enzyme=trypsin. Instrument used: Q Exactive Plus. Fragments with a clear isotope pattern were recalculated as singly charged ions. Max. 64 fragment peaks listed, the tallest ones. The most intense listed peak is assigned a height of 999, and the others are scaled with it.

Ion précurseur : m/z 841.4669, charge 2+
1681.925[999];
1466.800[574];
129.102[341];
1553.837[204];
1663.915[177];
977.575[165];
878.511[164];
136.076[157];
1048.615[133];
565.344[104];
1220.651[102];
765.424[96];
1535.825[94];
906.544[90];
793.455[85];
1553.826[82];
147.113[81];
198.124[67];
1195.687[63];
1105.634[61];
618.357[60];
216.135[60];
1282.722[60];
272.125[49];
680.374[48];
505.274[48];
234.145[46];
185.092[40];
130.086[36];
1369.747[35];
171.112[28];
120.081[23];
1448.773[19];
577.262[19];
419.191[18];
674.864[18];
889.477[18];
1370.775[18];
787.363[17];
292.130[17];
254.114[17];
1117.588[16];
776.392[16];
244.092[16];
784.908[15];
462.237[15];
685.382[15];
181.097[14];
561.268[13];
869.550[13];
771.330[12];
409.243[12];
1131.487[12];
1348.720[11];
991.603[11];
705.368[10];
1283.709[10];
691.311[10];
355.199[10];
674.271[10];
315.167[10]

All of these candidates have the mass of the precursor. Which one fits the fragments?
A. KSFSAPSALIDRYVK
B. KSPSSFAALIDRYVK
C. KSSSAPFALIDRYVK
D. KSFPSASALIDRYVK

KSPSSFAALIDRYVK, candidate B. Matched b and y ions stand at 15 for A, 19 for B, 15 for C and 15 for D.

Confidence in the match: confident
Peaks accounted for: precursor = 1681.925, y13 = 1466.800, y1-H2O = 129.102, y14 = 1553.837, y8 = 977.575, immonium Y = 136.076, y9 = 1048.615, y4 = 565.344, b14 = 1535.825, y7 = 906.544, y6 = 793.455, y1 = 147.113, b2-H2O = 198.124, y10 = 1195.687, b2 = 216.135, y11 = 1282.722, internal SPS = 272.125, y5 = 680.374, internal SP = 185.092, y1-NH3 = 130.086, y12 = 1369.747, immonium F = 120.081, y13-H2O = 1448.773, internal PSSF = 419.191, b9 = 889.477, internal SPS-H2O = 254.114, b11 = 1117.588, b8 = 776.392, y12++ = 685.382, internal PSSFAA = 561.268, y3 = 409.243